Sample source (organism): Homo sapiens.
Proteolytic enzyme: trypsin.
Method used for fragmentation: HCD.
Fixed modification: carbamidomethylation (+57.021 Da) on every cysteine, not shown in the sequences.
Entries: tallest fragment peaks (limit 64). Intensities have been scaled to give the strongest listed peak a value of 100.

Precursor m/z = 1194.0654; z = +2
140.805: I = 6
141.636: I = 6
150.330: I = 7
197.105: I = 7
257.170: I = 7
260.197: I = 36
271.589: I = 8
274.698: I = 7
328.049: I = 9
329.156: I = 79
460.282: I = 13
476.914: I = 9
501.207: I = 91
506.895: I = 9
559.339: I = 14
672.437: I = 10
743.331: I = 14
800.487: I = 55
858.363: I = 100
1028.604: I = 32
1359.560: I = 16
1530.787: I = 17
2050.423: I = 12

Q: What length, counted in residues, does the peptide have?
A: Residue count: 21.

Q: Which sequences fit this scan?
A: RGDGDLEDQEEDIDQIVAEIK
How sure: very strong, 99%

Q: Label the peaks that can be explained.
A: 260.197 (y2 +IK), 460.282 (y4 +AE), 559.339 (y5 +V), 672.437 (y6 +I), 800.487 (y7 +Q), 1028.604 (y9 +ID), 329.156 (b3 +RGD), 501.207 (b5 +GD), 743.331 (b7 +LE), 858.363 (b8 +D), 197.105 (b2-NH3)